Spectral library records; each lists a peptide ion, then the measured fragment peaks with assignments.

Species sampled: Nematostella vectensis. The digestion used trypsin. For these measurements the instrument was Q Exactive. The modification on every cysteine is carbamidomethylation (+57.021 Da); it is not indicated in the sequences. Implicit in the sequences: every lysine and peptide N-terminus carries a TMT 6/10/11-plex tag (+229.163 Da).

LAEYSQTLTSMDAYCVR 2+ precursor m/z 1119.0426
100.10; 2
101.07; 4 [imm Q]
110.07; 4
112.09; 4 [imm R-NH3]
116.07; 3
120.08; 2
133.04; 5 [imm C(cam)]
136.08; 11 [imm Y]
138.05; 4
140.05; 19
158.09; 5 [y1-NH3]
158.14; 3
164.05; 3
168.06; 5
175.12; 32 [y1]
176.16; 16
182.06; 2
187.14; 3
188.16; 11
204.09; 3
215.14; 4
229.17; 2
230.17; 100 [cleaved tag]
232.11; 5
248.18; 5
257.16; 3 [y2-NH3]
260.11; 3
266.08; 4
274.19; 3 [y2]
284.09; 3
289.09; 3
307.10; 6
315.26; 31 [a1]
325.11; 4
343.25; 50 [b1]
355.19; 3
369.21; 3
376.27; 10
385.22; 4
386.30; 4 [a2]
400.27; 7
414.29; 12 [b2]
417.19; 3 [y3-NH3]
433.29; 3
434.22; 4 [y3]
444.30; 25
473.33; 3
502.76; 3
513.36; 4
515.34; 7 [a3]
529.39; 5
539.37; 4
543.33; 25 [b3]
557.38; 20
565.31; 4
597.28; 3 [y4]
664.37; 3
668.32; 33 [y5]
670.47; 15
678.40; 4 [a4]
706.40; 9 [b4]
775.41; 3 [b5-H2O]
783.34; 3 [y6]
784.51; 6
792.43; 7
810.44; 2
885.55; 3
904.48; 3
921.48; 8 [b6]
1001.41; 4 [y8]
1004.52; 4 [b7-H2O]
1022.53; 7 [b7]
1074.04; 3
1097.59; 3
1102.46; 4 [y9]
1110.51; 8 [precursor-NH3++]
1111.10; 11
1114.62; 3
1123.57; 14
1135.61; 3 [b8]
1215.54; 4 [y10]
1238.58; 2
1316.59; 3 [y11]
1444.65; 3 [y12]
1453.68; 4
1531.67; 4 [y13]
1532.69; 8
1567.73; 8
1680.80; 4
1694.73; 3 [y14]
1695.75; 7
1793.88; 3
1824.77; 4
1894.94; 4
1895.83; 8
2008.92; 3
2062.94; 4 [b16]
2080.03; 8
2080.94; 15
2081.92; 2
Match probability: 0.99

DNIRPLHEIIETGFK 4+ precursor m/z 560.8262
102.05; 16 [imm E]
103.06; 1
110.07; 15 [imm H]
120.08; 24 [imm F]
136.08; 1
159.08; 2 [int(TG)]
159.09; 2
175.12; 2
176.16; 2
177.10; 5
185.09; 1
195.08; 2
197.13; 2
199.18; 2
213.09; 2
215.14; 4 [int(EI-CO)]
230.17; 12 [cleaved tag]
243.13; 3 [int(EI)]
248.18; 1
312.18; 2
326.17; 1
345.20; 3 [b1]
376.27; 35 [y1]
459.24; 1 [b2]
471.90; 1
473.33; 2
523.34; 19 [y2]
580.36; 24 [y3]
580.84; 2
658.88; 1
672.39; 1
681.41; 17 [y4]
688.37; 1
728.42; 3 [b4]
743.42; 1
792.44; 6 [y5-H2O]
810.45; 8 [y5]
910.56; 4 [a6]
921.53; 1 [b6-NH3]
923.54; 2 [y6]
938.56; 13 [b6]
1031.63; 1
1047.53; 1
1047.62; 14 [a7]
1058.59; 2 [b7-NH3]
1075.62; 45 [b7]
1102.59; 1
1176.66; 19 [a8]
1187.63; 4 [b8-NH3]
1204.66; 100 [b8]
1271.74; 3
1289.75; 20 [a9]
1317.74; 32 [b9]
1402.83; 3 [a10]
1430.83; 6 [b10]
1559.87; 5 [b11]
1718.93; 1
Match probability: 0.99

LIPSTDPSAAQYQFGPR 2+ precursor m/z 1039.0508
101.07; 1 [imm Q]
110.07; 5
112.09; 1 [imm R-NH3]
120.08; 2 [imm F]
136.08; 3 [imm Y]
138.05; 1
140.05; 8
157.10; 1 [int(PS-CO)]
158.14; 1
164.05; 1
167.08; 2 [int(PS-H2O)]
171.08; 2
175.12; 4 [y1]
176.16; 9
183.15; 1 [int(IP-CO)]
185.09; 2 [int(PS)]
188.16; 4
204.09; 1
211.14; 1 [int(IP)]
229.17; 1
230.17; 46 [cleaved tag]
248.18; 2
255.14; 4 [y2-NH3]
266.08; 2
272.17; 2 [y2]
289.09; 1
292.13; 1 [int(QY)]
307.10; 2
312.17; 3 [y3-NH3]
315.26; 25 [a1]
325.11; 2
329.19; 3 [y3]
342.25; 3
342.27; 5
343.25; 96 [b1]
355.19; 2
369.21; 1
376.27; 4
383.16; 1
386.26; 1
401.16; 4 [int(PSTD)]
412.35; 1
428.34; 16 [a2]
455.22; 2 [int(PSAAQ)]
455.33; 2
456.34; 62 [b2]
459.23; 2 [y4-NH3]
476.26; 3 [y4]
476.31; 1
489.36; 1
514.25; 2
547.31; 1
579.25; 1
602.44; 1
604.32; 2 [y5]
611.30; 1 [y11++]
618.29; 1 [int(PSAAQY)]
640.42; 2 [b4]
691.36; 2
741.47; 1 [b5]
767.38; 2 [y6]
784.51; 1
811.38; 2 [y15++]
838.43; 1
855.38; 1
856.49; 17 [b6]
893.41; 1
895.44; 3 [y7]
966.48; 3 [y8]
990.55; 1
991.05; 5
1007.06; 1
1124.54; 1 [y10]
1136.57; 4
1182.65; 2 [b10]
1203.59; 2 [y11-H2O]
1221.60; 100 [y11]
1274.56; 1
1310.70; 1 [b11]
1319.59; 1 [y12-NH3]
1336.62; 3 [y12]
1437.67; 2 [y13]
1524.70; 3 [y14]
1577.73; 1
1603.75; 2 [y15-H2O]
1604.73; 2 [y15-NH3]
1621.75; 47 [y15]
1734.84; 7 [y16]
1847.91; 3
1901.93; 1
1918.98; 2
1919.96; 9
2059.08; 2
Match probability: 0.99

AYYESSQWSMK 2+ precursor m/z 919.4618
100.10; 3
101.10; 2
110.07; 2
136.08; 3 [imm Y]
138.05; 2
140.05; 7
158.14; 4
159.09; 3 [imm W]
168.06; 2
175.12; 3
176.16; 15
188.16; 11
216.10; 1 [int(SQ)]
229.17; 3
230.17; 100 [cleaved tag]
248.18; 3
266.08; 1
273.21; 17 [a1]
299.14; 2
301.21; 34 [b1]
301.24; 10
307.10; 2
313.24; 2
329.24; 12
376.27; 36 [y1]
430.29; 3
436.27; 9 [a2]
447.31; 7
458.28; 15
464.27; 25 [b2]
507.31; 13 [y2]
561.33; 2
589.32; 6
594.35; 22 [y3]
599.34; 7 [a3]
607.34; 10
627.33; 14 [b3]
648.38; 2
675.37; 2
703.36; 8
706.41; 4
728.38; 6 [a4]
756.37; 18 [b4]
760.38; 1
776.41; 3
780.42; 18 [y4]
786.40; 3
804.41; 8
807.46; 2
815.41; 3 [a5]
843.40; 11 [b5]
855.48; 2
864.48; 6
889.50; 2
891.45; 3 [y5-NH3]
897.48; 3
899.49; 2
902.44; 2 [a6]
904.45; 3
908.48; 5 [y5]
912.43; 3 [b6-H2O]
917.49; 5
921.50; 14
930.44; 7 [b6]
947.46; 6
974.52; 3
995.51; 8 [y6]
1030.50; 6 [a7]
1031.54; 2
1034.58; 6
1040.48; 6 [b7-H2O]
1058.50; 17 [b7]
1082.55; 15 [y7]
1114.58; 2
1132.58; 3
1135.63; 3
1193.56; 1
1211.59; 8 [y8]
1213.63; 2
1216.58; 4 [a8]
1231.65; 3
1244.57; 7 [b8]
1249.67; 3
1303.61; 1 [a9]
1313.60; 3 [b9-H2O]
1331.60; 7 [b9]
1374.65; 10 [y9]
1380.69; 3
1391.68; 2
1444.63; 2 [b10-H2O]
1462.65; 2 [b10]
1480.66; 1
1509.76; 4
1537.71; 7 [y10]
1608.76; 5
1650.77; 1
1661.79; 2
1662.78; 5
1679.79; 18
1819.91; 6
Match probability: 0.99

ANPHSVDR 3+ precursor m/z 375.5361
102.05; 4
110.07; 54 [imm H]
112.09; 6 [imm R-NH3]
113.07; 2
115.09; 4
116.07; 7
132.07; 1
144.08; 2
156.08; 2
157.11; 1 [y1-H2O]
158.06; 4
158.09; 7 [y1-NH3]
166.06; 2
170.12; 3
173.15; 1
175.12; 51 [y1]
175.16; 1
176.16; 3
184.12; 1
187.11; 3 [int(SV)]
188.16; 2
195.08; 2
207.12; 7 [int(PH-CO)]
212.10; 2 [int(NP)]
225.10; 3 [int(HS)]
229.17; 1
230.11; 2 [y4-NH3++]
230.17; 19 [cleaved tag]
232.14; 7
234.14; 3
235.12; 6 [int(PH)]
248.18; 12
254.15; 1
255.11; 2
258.12; 2
272.17; 2
273.12; 13 [y2-NH3]
273.21; 6 [a1]
287.19; 1
289.21; 2
290.14; 3 [y2]
298.15; 6 [y5-H2O++]
301.16; 1
301.21; 32 [b1]
302.13; 1 [int(SVD)]
312.15; 2
313.69; 2
317.20; 1
318.20; 4
318.23; 2
321.20; 1
329.70; 1
346.68; 3 [y6-H2O++]
347.23; 4
349.47; 1
354.53; 1
366.75; 2
367.23; 2
368.70; 3 [b5++]
370.23; 2
372.19; 1 [y3-NH3]
372.28; 1
387.25; 12 [a2]
389.21; 7 [y3]
395.23; 2
400.27; 5
408.79; 2
414.25; 3
415.25; 100 [b2]
416.23; 4
457.29; 1
458.23; 3 [y4-H2O]
466.30; 3
466.74; 1 [b7-H2O++]
475.75; 2 [b7++]
476.24; 57 [y4]
484.31; 1 [a3]
486.23; 1
493.38; 1
501.32; 1
512.30; 9 [b3]
529.29; 2
541.23; 3
553.33; 1
569.36; 2
588.36; 2
595.29; 4 [y5-H2O]
604.34; 12
613.30; 17 [y5]
621.36; 30 [a4]
623.29; 2
632.33; 3 [b4-NH3]
649.36; 4 [b4]
676.49; 4
685.42; 32
692.34; 1 [y6-H2O]
710.35; 4 [y6]
718.38; 2 [b5-H2O]
749.51; 5
1106.59; 7
Match probability: 0.99